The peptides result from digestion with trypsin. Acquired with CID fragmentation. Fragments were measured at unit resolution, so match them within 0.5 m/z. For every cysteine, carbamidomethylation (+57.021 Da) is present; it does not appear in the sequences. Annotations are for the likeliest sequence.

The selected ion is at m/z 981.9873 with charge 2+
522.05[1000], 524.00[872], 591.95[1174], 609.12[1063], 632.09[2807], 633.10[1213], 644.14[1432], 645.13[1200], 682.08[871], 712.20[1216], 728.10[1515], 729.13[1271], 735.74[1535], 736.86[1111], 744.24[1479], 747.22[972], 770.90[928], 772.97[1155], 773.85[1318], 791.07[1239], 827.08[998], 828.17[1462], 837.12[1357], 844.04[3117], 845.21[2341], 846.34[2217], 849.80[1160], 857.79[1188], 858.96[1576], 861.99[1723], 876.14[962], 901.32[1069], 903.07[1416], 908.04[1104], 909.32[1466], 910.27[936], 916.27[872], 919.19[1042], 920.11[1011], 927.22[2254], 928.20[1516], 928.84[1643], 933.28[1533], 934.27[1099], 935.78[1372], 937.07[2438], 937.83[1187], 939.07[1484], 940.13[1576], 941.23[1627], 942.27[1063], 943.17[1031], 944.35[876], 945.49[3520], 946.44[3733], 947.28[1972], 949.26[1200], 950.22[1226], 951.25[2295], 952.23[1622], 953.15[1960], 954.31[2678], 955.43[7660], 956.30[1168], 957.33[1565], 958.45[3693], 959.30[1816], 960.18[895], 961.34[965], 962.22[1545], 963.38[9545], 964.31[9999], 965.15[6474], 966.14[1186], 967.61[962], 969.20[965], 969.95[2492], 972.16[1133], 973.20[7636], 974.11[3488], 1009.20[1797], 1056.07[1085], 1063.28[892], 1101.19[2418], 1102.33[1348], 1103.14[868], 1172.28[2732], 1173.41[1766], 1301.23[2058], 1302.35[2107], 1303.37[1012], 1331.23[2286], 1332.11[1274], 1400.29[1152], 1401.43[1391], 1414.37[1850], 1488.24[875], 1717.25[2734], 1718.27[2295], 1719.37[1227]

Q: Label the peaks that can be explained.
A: y6 632.09, y6 isotope 633.10, b6-H2O 644.14, y7 747.22, b7-H2O 772.97, b7 791.07, b8-H2O 844.04, b8 861.99, y8 876.14, b9-H2O 972.16, y9 973.20, y9 isotope 974.11, y10 1101.19, y10 isotope 1102.33, y11 1172.28, y11 isotope 1173.41, y12 1301.23, y12 isotope 1302.35, b12 1331.23, b12 isotope 1332.11, y13 or b13-H2O 1414.37

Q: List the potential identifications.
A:
#1 GTNFEIEAKPEDTVADVK, 99%

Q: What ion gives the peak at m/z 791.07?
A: The signal at m/z 791.07 corresponds to b7, namely the first 7 residues (GTNFEIE), charge 1+.

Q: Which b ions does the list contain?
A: b7, b8 and b12.

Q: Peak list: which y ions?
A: y6, y7, y8, y9, y10, y11 and y12.

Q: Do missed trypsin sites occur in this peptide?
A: Missed sites: 0.